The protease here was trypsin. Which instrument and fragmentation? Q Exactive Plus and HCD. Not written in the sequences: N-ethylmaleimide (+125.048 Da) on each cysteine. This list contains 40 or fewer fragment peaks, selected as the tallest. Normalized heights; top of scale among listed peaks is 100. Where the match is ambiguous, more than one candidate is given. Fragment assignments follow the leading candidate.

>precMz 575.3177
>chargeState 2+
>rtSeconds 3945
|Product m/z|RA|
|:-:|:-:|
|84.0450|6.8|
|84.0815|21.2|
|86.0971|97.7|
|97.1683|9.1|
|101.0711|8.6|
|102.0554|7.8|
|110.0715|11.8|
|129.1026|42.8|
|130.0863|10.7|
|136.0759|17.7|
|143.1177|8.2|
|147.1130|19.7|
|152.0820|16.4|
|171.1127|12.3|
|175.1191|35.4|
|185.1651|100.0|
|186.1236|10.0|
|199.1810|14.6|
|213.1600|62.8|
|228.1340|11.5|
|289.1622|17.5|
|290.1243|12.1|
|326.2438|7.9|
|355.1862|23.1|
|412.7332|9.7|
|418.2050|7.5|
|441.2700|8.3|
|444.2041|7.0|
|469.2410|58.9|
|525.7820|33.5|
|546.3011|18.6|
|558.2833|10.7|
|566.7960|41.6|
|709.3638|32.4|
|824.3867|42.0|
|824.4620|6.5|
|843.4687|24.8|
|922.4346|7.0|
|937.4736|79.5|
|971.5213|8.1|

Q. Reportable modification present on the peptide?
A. No reportable modification.

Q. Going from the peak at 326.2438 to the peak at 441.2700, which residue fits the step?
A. The gap is 115.0262, which matches aspartate (D), residue mass 115.0269.

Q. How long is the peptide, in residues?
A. It has 9 residues.

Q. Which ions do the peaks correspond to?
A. y1+ (175.1191), y2+ (289.1622), y3+ (418.2050), y4+ (546.3011), y5+ (709.3638), y5++ (355.1862), y6+ (824.3867), y7+ (937.4736), y7++ (469.2410), y8++ (525.7820), b2+ (213.1600), b3+ (326.2438), b4+ (441.2700), b7-H2O+ (843.4687), a2+ (185.1651), E-H2O immonium (84.0450), K-NH3 immonium (84.0815), L/I immonium (86.0971), E immonium (102.0554), Y immonium (136.0759)

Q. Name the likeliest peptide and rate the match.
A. VILDYKENR (high)